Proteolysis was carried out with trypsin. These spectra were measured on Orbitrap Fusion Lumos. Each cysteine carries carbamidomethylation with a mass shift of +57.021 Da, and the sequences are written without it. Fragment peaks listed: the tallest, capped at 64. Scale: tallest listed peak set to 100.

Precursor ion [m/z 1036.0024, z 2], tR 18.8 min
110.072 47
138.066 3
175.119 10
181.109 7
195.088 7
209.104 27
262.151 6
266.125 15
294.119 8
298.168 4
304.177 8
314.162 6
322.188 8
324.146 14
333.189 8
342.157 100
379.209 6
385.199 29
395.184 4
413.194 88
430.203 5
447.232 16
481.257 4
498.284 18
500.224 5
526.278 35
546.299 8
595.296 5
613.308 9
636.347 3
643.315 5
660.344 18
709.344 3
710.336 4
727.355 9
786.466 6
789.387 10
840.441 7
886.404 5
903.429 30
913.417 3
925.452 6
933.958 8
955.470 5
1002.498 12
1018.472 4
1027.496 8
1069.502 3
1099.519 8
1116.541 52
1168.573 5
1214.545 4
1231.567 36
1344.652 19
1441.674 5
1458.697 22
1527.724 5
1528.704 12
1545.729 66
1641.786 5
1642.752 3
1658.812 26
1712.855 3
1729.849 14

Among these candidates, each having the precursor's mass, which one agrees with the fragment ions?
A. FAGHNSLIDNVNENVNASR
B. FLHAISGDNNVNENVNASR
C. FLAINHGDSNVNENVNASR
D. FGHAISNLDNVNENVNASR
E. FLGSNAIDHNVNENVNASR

D; FGHAISNLDNVNENVNASR.

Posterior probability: 99%
Annotated peaks: 110.072 -> imm(H), 175.119 -> y1, 181.109 -> int. HA-CO, 195.088 -> int. GH, 209.104 -> int. HA, 262.151 -> y2, 266.125 -> int. GHA, 314.162 -> a3, 322.188 -> int. HAI, 324.146 -> b3-H2O, 333.189 -> y3, 342.157 -> b3, 379.209 -> int. GHAI, 385.199 -> a4, 395.184 -> b4-H2O, 413.194 -> b4, 430.203 -> y4-NH3, 447.232 -> y4, 498.284 -> a5, 526.278 -> b5, 546.299 -> y5, 595.296 -> b6-H2O, 613.308 -> b6, 643.315 -> y6-NH3, 660.344 -> y6, 709.344 -> b7-H2O, 727.355 -> b7, 789.387 -> y7, 840.441 -> b8, 886.404 -> y8-NH3, 903.429 -> y8, 925.452 -> y17-NH3++, 933.958 -> y17++, 955.470 -> b9, 1002.498 -> y9, 1027.496 -> parent-NH3++, 1069.502 -> b10, 1099.519 -> y10-NH3, 1116.541 -> y10, 1168.573 -> b11, 1214.545 -> y11-NH3, 1231.567 -> y11, 1344.652 -> y12, 1441.674 -> y13-NH3, 1458.697 -> y13, 1527.724 -> y14-H2O, 1528.704 -> y14-NH3, 1545.729 -> y14, 1641.786 -> y15-NH3, 1658.812 -> y15, 1729.849 -> y16